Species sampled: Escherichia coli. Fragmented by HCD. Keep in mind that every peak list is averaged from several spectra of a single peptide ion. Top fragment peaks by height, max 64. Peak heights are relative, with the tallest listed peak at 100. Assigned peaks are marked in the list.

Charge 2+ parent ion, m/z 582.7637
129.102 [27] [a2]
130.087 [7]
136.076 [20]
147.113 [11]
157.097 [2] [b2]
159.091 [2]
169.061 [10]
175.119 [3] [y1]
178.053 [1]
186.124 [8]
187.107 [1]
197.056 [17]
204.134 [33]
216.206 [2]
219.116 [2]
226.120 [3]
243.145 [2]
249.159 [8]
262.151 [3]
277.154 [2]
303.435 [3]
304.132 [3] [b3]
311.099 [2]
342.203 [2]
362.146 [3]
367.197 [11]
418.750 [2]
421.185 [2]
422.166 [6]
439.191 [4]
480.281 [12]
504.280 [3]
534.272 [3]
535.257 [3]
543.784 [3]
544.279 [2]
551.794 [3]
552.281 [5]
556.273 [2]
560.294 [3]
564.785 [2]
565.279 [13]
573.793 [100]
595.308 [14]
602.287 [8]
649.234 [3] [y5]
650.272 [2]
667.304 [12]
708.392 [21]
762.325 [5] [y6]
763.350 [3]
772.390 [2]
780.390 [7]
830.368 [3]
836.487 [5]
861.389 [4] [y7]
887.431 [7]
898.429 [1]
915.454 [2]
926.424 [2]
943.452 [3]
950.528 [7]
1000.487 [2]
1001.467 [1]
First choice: GVM(ox)VLDDEDR
Estimated confidence: strong, 90%
Mods: oxidation on M3; Monoisotopic mass: 1163.5129 Da; Explained intensity: 10%; Bonds covered: 5 of 9; Protein: 3,4-dihydroxy-2-butanone 4-phosphate synthase (ribB, P0A7J0); Residues the ladder does not order: G1-V2, D6-D9